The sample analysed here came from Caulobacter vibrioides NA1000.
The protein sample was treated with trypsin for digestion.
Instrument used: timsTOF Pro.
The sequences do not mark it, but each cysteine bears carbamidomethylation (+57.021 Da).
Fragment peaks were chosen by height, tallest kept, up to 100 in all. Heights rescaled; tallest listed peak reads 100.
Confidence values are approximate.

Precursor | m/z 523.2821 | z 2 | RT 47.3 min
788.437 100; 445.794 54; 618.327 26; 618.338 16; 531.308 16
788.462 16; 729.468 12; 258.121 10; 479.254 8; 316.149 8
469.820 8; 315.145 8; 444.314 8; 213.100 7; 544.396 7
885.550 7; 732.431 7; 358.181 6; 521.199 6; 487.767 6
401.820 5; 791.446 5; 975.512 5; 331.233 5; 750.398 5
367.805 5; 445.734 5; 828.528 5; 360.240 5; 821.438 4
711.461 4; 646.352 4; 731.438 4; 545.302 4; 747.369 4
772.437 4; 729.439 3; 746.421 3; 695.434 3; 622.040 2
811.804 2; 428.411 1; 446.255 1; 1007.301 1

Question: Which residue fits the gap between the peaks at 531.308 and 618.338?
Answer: A residue mass of 87.032, that of serine (S), matches the observed gap of 87.030.

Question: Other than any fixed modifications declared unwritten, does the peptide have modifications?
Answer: No, there is none to report.

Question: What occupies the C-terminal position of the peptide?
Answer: Arginine, R.

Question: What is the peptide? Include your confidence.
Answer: AWGLSGLWR
Confidence: very strong, 98%

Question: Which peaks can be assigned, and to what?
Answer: 258.121: b2, 315.145: b3, 479.254: y8-NH3(2+), 487.767: y8(2+), 531.308: y4, 618.338: y5, 788.437: y7

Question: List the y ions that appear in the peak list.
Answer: y4, y5, y7 and y8.

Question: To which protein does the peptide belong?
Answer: Phytoene/squalene synthase family protein (CCNA_02066, A0A0H3CB12), residues 152 to 160.